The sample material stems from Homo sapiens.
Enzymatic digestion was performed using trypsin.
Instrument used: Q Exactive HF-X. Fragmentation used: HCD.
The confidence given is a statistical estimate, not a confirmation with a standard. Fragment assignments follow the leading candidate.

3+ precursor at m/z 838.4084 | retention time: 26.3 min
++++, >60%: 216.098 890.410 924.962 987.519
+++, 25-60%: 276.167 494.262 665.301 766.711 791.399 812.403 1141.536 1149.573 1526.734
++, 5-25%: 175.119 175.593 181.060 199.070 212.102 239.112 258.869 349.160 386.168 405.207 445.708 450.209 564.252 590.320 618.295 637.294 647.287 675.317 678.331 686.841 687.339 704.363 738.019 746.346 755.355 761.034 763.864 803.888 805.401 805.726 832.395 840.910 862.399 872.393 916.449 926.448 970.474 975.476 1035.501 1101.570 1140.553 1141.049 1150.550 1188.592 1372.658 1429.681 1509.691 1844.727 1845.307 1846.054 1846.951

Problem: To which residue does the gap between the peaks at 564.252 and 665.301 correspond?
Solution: For a gap of 101.049, the match is threonine (T), with residue mass 101.048.

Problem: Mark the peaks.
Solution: {"y1": 175.119, "y2": 276.167, "y3": 405.207, "y5": 590.320, "y6": 704.363, "y7": 791.399, "y9": 987.519, "y9²⁺": 494.262, "y10": 1101.570, "y11": 1188.592, "y13": 1372.658, "y13²⁺": 686.841, "y14": 1429.681, "y15": 1526.734, "y16²⁺": 812.403, "y17²⁺": 840.910, "y19²⁺": 924.962, "y20²⁺": 975.476, "y23²⁺": 1149.573, "y23³⁺": 766.711, "b2": 216.098, "b5": 564.252, "b6": 665.301, "b9": 890.410, "b9²⁺": 445.708, "b12": 1141.536, "b16²⁺": 763.864, "y6-NH3": 687.339, "y13-NH3²⁺": 678.331, "y15-NH3²⁺": 755.355, "y16-NH3²⁺": 803.888, "y19-NH3²⁺": 916.449, "y21-NH3²⁺": 1035.501, "y23-H2O²⁺": 1140.553, "y23-NH3²⁺": 1141.049, "b2-NH3": 199.070, "b6-H2O": 647.287, "b9-H2O": 872.393, "b16-NH3": 1509.691, "precursor-H2O³⁺": 832.395, "int(PN)": 212.102, "int(HT)": 239.112, "int(PNH)": 349.160, "int(PSSN)": 386.168, "int(PNHT)": 450.209, "int(PNHTPA)": 618.295}

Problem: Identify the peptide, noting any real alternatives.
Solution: SQPNHTPAGPPGPSSNPVSNGKETR [secure, 99%]